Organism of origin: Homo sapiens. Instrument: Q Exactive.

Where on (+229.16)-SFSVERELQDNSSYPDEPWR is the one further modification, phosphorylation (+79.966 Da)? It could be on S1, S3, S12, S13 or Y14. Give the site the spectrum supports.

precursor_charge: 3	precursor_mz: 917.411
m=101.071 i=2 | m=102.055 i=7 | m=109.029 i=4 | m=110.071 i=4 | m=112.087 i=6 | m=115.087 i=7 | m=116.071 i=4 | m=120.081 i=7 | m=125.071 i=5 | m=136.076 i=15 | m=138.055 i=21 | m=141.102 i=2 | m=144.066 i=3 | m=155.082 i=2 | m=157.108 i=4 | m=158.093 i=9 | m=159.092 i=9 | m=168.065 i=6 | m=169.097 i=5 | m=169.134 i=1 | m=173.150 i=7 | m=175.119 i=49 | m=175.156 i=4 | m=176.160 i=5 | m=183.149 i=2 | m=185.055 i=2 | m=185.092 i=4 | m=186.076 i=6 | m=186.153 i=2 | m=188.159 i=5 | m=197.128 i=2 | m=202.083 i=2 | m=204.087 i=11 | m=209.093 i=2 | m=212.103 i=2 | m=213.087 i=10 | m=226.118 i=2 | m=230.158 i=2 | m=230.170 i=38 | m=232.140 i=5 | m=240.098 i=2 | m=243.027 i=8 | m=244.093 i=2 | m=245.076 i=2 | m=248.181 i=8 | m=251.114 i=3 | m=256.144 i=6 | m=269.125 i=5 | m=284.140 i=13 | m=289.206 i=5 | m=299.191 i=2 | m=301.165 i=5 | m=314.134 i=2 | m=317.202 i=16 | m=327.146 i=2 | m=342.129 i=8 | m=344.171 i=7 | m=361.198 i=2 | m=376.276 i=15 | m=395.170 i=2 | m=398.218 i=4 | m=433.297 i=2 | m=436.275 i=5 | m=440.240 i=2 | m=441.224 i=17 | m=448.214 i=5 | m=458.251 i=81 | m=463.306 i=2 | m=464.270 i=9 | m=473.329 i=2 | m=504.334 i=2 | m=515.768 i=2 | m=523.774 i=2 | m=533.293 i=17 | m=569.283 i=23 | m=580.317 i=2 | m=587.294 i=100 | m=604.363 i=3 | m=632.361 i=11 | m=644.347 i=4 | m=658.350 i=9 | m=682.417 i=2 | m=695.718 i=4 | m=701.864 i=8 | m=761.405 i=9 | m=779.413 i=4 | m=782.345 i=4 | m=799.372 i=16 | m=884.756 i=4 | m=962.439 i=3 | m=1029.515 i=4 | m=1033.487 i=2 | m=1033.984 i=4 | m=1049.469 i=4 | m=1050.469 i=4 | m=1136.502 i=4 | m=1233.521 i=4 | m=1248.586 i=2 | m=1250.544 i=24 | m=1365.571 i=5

The location is S3: (+229.16)-SFS(+79.97)VERELQDNSSYPDEPWR. The evidence from b1 at 317.202 and b2 at 464.270 fits S3 and not S1. ion(s): y9 at 1136.502, y10 at 1250.544 and y11 at 1365.571 | fits: S3 | does not fit: S12. Checked against y9 at 1136.502, y10 at 1250.544 and y11 at 1365.571: S3 fits, no fit for S13.

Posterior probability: 98%
Annotated peaks:
Imm-Q: 101.071
Imm-E: 102.055
Imm-R-NH3: 112.087
Imm-F: 120.081
Imm-Y: 136.076
y1-H2O: 157.108
y1-NH3: 158.093
Imm-W: 159.092
y1: 175.119
int. PD-CO: 185.092
int. NS: 202.083
int. PD: 213.087
intact tag: 230.170
int. QD: 244.093
int. DE: 245.076
int. PW-CO: 256.144
int. PW: 284.140
a1: 289.206
b1: 317.202
int. PDE: 342.129
y2-NH3: 344.171
y2: 361.198
a2: 436.275
y3-H2O: 440.240
y3-NH3: 441.224
y3: 458.251
b2: 464.270
b7-H3PO4^2: 523.774
b3-H3PO4: 533.293
y4-H2O: 569.283
b8-H3PO4^2: 580.317
y4: 587.294
b4-H3PO4: 632.361
b9-H3PO4^2: 644.347
b10-H3PO4^2: 701.864
b5-H3PO4: 761.405
y6-NH3: 782.345
y6: 799.372
precursor-H3PO4^3: 884.756
y7: 962.439
b16-H3PO4^2: 1033.487
b16-H3PO4^2 iso1: 1033.984
y8: 1049.469
y8 iso1: 1050.469
y9: 1136.502
y10-NH3: 1233.521
y10: 1250.544
y11: 1365.571